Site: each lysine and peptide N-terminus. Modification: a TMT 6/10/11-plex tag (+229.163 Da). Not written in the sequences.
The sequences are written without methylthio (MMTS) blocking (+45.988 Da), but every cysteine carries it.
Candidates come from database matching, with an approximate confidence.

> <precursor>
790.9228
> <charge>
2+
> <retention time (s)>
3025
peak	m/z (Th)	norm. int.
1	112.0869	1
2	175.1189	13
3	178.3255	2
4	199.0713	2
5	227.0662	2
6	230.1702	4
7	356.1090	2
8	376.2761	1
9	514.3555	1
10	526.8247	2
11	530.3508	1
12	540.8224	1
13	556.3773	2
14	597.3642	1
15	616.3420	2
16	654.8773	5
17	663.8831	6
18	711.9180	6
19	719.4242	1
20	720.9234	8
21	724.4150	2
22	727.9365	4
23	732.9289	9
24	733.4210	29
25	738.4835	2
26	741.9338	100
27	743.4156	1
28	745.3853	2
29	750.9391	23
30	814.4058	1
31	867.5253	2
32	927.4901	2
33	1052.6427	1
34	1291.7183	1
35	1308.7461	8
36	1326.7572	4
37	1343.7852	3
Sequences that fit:
* GIRLS[Phospho]ENVIDR | confident
Mods: phosphorylation on S5
Elemental formula: C61[13C]4H115N19[15N]O23P
Monoisotopic mass: 1579.8286 Da
Error: +1.5 ppm
Protein match: MICOS complex subunit Mic19 (Chchd3, Q9CRB9)
Species: Mus musculus
Matched peaks: 112.0869 is Imm-R-NH3 | 175.1189 is y1+ | 230.1702 is cleaved tag | 540.8224 is b8-H3PO4++ | 556.3773 is b3+ | 597.3642 is b9-H3PO4++ | 616.3420 is y5+ | 654.8773 is b10-H3PO4++ | 738.4835 is b5-H3PO4+ | 741.9338 is prec-H3PO4++ | 745.3853 is y6+ | 814.4058 is y7-H3PO4+ | 867.5253 is b6-H3PO4+ | 927.4901 is y8-H3PO4+ | 1308.7461 is b10-H3PO4+

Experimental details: Sample source (organism): Mus musculus. The sample: strain: C57BL/6J; material: quadriceps muscle; extract: TiO2 phosphopeptide enrichment (acetyl-lysine flow-through); sex: male; mixed groups: young, aged, aged + Corylin, pooled reference. Peptides were generated by digestion with trypsin. What were the spectra measured on? Orbitrap Fusion Lumos.